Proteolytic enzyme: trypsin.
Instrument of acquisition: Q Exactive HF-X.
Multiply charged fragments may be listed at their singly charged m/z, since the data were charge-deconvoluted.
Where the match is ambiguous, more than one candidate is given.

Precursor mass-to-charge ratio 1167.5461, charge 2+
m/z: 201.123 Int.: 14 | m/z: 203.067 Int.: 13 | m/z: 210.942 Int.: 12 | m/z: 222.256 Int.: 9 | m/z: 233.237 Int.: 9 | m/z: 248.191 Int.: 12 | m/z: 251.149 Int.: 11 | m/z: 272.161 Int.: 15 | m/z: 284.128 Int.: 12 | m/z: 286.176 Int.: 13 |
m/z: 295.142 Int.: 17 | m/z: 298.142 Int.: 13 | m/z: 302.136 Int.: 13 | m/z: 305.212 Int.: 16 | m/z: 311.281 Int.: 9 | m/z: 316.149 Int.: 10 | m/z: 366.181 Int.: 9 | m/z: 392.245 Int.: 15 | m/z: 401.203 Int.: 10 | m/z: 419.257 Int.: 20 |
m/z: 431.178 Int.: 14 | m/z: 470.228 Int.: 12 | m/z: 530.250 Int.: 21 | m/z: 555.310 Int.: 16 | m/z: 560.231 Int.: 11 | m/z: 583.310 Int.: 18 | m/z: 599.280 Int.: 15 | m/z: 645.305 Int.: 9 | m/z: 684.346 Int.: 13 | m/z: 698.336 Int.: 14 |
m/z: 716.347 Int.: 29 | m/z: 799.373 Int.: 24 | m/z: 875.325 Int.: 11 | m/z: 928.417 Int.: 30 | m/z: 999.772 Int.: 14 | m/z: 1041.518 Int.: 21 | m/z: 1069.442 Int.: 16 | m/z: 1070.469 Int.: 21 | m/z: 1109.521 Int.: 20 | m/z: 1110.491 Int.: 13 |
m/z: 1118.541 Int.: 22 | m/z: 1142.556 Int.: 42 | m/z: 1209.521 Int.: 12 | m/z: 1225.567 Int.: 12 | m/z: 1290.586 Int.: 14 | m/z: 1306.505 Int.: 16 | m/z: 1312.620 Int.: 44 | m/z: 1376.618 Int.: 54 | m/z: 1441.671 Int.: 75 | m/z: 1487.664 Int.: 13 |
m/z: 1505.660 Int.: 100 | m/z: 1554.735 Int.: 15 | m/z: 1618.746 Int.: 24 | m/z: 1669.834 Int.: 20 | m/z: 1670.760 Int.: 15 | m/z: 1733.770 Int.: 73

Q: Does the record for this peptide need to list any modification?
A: Yes, specifically oxidation on M11 and a SILAC label on K21.

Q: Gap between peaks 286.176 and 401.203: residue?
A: Taking the difference yields 115.027, in agreement with aspartate (D), residue mass 115.027.

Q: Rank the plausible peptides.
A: SVVDSLDIESM(ox)TIEDEYSGPK(+4) 99%

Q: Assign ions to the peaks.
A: 248.19 -> y2, 305.21 -> y3, 392.25 -> y4, 555.31 -> y5, 684.35 -> y6, 799.37 -> y7, 928.42 -> y8, 1142.56 -> y10, 1376.62 -> y12, 1505.66 -> y13, 1618.75 -> y14, 1733.77 -> y15, 286.18 -> b3, 401.20 -> b4, 716.35 -> b7, 1312.62 -> y12-CH4SO, 1441.67 -> y13-CH4SO, 1487.66 -> y13-H2O, 470.23 -> b5-H2O, 583.31 -> b6-H2O, 698.34 -> b7-H2O, 201.12 -> SL internal, 203.07 -> DS internal, 298.14 -> DSL-H2O internal, 302.14 -> VDS internal, 316.15 -> DSL internal, 431.18 -> DSLD internal